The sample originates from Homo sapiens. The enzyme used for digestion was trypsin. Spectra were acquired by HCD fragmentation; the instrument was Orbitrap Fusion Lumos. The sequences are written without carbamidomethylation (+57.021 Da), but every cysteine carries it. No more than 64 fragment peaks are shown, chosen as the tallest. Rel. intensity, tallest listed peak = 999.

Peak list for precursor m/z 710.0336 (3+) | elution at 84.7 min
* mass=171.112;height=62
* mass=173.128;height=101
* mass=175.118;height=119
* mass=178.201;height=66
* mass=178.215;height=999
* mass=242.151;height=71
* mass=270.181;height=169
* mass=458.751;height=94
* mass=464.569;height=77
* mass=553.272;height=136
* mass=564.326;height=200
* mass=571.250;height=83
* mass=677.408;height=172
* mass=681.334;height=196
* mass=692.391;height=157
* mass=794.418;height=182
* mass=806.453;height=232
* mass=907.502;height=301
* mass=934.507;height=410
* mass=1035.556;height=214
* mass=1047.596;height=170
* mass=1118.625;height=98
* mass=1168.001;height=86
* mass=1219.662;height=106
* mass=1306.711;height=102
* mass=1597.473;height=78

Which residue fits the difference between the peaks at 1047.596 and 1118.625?
That is a gap of 71.029, so it matches alanine (A) (residue mass 71.037).

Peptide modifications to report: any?
Yes - a diglycine remnant of ubiquitin on K17.

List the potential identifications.
MSATFIGNSTAIQELFK[GG]R (99%)

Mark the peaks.
175.118 is y1; 458.751 is y6-H2O^2; 564.326 is y3; 677.408 is y4; 806.453 is y5; 934.507 is y6; 1047.596 is y7; 1118.625 is y8; 1219.662 is y9; 1306.711 is y10

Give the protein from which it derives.
Tubulin beta-4B chain (TUBB4B, P68371), residues 363 to 380; it is shared, with other genes numbering 2.

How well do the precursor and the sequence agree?
Calculated m/z 710.0334 implies an error of +0.3 ppm.